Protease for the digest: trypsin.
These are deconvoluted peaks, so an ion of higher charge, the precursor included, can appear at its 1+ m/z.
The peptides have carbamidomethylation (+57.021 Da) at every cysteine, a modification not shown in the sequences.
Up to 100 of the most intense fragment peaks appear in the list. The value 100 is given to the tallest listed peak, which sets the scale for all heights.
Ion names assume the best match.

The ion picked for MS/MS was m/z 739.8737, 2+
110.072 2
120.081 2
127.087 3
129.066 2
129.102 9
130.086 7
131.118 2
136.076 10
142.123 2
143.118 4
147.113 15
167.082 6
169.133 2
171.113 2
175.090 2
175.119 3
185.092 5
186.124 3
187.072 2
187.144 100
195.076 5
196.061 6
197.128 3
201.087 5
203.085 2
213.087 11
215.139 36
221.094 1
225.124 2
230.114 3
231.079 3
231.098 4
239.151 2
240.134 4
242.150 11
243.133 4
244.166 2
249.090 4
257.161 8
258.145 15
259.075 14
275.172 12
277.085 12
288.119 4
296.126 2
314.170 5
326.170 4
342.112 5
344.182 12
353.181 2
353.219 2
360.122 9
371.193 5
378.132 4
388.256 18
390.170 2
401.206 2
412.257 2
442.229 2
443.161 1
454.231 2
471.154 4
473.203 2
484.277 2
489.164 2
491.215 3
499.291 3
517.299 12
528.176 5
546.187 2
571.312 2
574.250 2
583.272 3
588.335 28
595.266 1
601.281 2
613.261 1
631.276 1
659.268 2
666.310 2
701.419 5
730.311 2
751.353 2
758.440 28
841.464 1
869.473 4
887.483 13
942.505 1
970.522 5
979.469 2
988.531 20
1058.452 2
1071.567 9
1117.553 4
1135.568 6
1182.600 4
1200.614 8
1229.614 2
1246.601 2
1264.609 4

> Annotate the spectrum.
y1+ 147.113
y2+ 275.172
y3+ 388.256
y4+ 517.299
y5+ 588.335
y6+ 701.419
y7+ 758.440
y8+ 887.483
y9+ 988.531
y10+ 1135.568
y11+ 1264.609
b2+ 215.139
b3+ 344.182
b4+ 491.215
y1-H2O+ 129.102
y1-NH3+ 130.086
y2-H2O+ 257.161
y2-NH3+ 258.145
y4-H2O+ 499.291
y5-NH3+ 571.312
y8-H2O+ 869.473
y9-H2O+ 970.522
y10-CH4SO+ 1071.567
y10-H2O+ 1117.553
y11-CH4SO+ 1200.614
y11-H2O+ 1246.601
b2-H2O+ 197.128
b3-H2O+ 326.170
b4-H2O+ 473.203
b5-H2O+ 574.250
a2+ 187.144
internal-GI-CO 143.118
internal-GI 171.113
internal-EG 187.072
internal-AE 201.087
internal-TE-H2O 213.087
internal-M(ox)T-CO 221.094
internal-LE-H2O 225.124
internal-M(ox)T-H2O 231.079
internal-TE 231.098
internal-LQ 242.150
internal-LE 243.133
internal-M(ox)T 249.090
internal-EM(ox)-H2O 259.075
internal-EM(ox) 277.085
internal-TEG 288.119
internal-IAE 314.170
internal-ELQ-H2O 353.181
internal-EM(ox)T-H2O 360.122
internal-ELQ 371.193
internal-EM(ox)T 378.132
internal-LEM(ox) 390.170
internal-TEGI 401.206
internal-AELQ 442.229

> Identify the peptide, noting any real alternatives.
TLEM(ox)TEGIAELQK (prob. 99%)

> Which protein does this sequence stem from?
Nucleoprotein TPR (LOC118272707, A0A9R0D9F8, Spodoptera frugiperda), residues 309 to 321; it is shared, with other genes numbering 1.

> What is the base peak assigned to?
Ion: a2+. m/z: 187.144. Corresponds to the first 2 residues (TL), charge 1+, minus CO.